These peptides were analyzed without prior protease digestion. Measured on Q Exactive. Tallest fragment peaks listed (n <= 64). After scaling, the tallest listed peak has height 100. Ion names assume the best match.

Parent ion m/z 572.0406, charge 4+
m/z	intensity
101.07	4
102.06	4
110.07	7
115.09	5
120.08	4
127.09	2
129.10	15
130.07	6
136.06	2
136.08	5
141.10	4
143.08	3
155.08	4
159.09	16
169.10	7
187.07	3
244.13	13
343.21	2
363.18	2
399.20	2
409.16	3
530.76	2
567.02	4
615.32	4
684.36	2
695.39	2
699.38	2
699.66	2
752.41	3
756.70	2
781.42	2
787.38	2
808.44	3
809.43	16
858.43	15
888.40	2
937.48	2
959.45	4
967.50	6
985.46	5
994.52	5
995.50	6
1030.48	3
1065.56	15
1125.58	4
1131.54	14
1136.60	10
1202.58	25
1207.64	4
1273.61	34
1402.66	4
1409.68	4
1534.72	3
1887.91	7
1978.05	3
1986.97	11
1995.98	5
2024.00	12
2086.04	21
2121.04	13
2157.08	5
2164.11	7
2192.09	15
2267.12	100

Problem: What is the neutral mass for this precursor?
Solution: By the relation M = (m/z − 1.00728) × 4, M is 2284.133 Da.

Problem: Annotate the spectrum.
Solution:
mz,ion
244.13,y3 +PAG
615.32,y7
858.43,y9 +SR
530.76,y11²⁺ +SD
1131.54,y12 +A
1202.58,y13 +A
1273.61,y14 +A
787.38,y17²⁺ +GGW
1887.91,y20 +RAS
1986.97,y21 +V
2086.04,y22 +V
2157.08,y23 +A
985.46,y21-NH3²⁺
695.39,b7-NH3
752.41,b8-NH3
808.44,b9-H2O
809.43,b9-NH3
994.52,b10-H2O
995.50,b10-NH3
1065.56,b11-H2O
1136.60,b12-H2O
1207.64,b13-H2O
1409.68,b15-H2O
2024.00,b21-H2O
2121.04,b22-H2O
2192.09,b23-H2O
101.07,a1
115.09,AA-CO internal
141.10,PA-CO internal
143.08,AA internal
169.10,PA internal
187.07,GE internal
102.06,imm(E)
159.09,imm(W)

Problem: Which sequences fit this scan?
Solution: QAVVRASGGWAAASDSRKGGEPAG
Reliability: 0.99

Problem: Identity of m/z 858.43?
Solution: The peak at m/z 858.43 comes from y9, that is, the last 9 residues (SRKGGEPAG), charge 1+.

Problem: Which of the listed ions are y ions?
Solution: y3, y7, y9, y11, y12, y13, y14, y17, y20, y21, y22 and y23.

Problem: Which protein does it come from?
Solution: Glutathione hydrolase 1 proenzyme (Ggt1, Q60928), residues 544 to 567.

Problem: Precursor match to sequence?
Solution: The theoretical m/z is 572.0400, which gives an error of +1.1 ppm.